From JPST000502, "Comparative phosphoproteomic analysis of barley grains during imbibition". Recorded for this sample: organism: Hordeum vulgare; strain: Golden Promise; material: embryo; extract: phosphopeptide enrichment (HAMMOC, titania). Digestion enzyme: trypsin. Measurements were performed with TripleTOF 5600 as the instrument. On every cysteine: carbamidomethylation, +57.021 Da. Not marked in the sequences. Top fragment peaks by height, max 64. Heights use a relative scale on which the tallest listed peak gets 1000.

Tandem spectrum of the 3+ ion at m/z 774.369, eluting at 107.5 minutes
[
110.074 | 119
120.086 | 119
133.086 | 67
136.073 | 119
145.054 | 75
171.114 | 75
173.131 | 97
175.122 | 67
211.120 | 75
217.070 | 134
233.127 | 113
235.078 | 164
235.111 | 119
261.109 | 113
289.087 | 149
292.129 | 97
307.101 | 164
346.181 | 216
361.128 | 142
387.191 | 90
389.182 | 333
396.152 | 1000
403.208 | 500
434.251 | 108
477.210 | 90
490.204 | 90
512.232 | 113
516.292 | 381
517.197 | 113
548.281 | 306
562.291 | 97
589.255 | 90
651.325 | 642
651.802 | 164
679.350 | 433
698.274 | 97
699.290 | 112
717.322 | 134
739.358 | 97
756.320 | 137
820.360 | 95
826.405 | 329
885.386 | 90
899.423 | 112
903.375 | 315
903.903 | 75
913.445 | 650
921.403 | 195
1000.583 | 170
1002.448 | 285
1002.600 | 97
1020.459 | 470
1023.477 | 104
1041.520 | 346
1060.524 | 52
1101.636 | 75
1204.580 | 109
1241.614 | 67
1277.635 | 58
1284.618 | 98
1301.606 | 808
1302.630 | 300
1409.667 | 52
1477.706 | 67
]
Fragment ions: y1 +R = 175.122 | y4 +GGG = 346.181 | y5 +G = 403.208 | y6 +L = 516.292 | y7 +Y = 679.350 | y8 +F = 826.405 | y9 +S = 913.445 | y10 +Q = 1041.520 | y11 +Y = 1204.580 | y12 +P = 1301.606 | y12^2 = 651.325 | b4 = 387.191 | b6 +SD = 589.255 | b8 +GA = 717.322 | b10 +GF = 921.403 | b11 +V = 1020.459 | y12-NH3 = 1284.618 | b8-H2O = 699.290 | b9-H2O = 756.320 | b10-H2O = 903.375 | b11-H2O = 1002.448 | a2 = 173.131 | int. LG = 171.114 | int. SF = 235.111 | int. YQ = 292.129 | int. PYQ = 389.182
Best match: SIDASDGAGFVPYQSFYLGGGGR (confidence 0.99)
Modifications: none; Monoisotopic mass: 2320.0760 Da; Matched intensity: 58%; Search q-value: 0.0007; Observed mass: 2320.085 Da; Cleavage: one end was not made by the enzyme; Residues the ladder does not order: S1-A4, S5-D6, G7-A8, G9-F10